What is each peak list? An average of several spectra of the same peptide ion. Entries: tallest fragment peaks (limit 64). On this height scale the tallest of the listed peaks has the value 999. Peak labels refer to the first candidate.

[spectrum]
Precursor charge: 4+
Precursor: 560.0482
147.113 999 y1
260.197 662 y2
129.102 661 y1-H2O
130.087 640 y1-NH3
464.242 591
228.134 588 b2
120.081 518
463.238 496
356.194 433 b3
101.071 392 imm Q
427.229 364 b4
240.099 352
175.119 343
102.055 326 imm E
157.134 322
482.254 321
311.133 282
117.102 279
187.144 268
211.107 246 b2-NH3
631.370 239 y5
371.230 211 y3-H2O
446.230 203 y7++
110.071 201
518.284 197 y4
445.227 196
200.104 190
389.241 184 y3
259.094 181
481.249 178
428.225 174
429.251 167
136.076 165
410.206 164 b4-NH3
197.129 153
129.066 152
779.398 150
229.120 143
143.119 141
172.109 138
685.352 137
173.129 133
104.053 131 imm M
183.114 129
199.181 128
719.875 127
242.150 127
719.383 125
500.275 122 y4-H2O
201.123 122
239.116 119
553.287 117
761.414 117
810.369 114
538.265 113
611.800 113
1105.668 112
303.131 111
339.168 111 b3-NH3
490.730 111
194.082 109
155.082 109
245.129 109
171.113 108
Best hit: VQQAIDTITLLQMEIEELK, carrying a sodium ion in place of a proton (+21.982 Da) at an undetermined site (99%)
From protein: Cell division protein ZapB (zapB, P0AF36) | Position in protein: 15-33

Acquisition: Taxon: Escherichia coli. Fragmentation: HCD.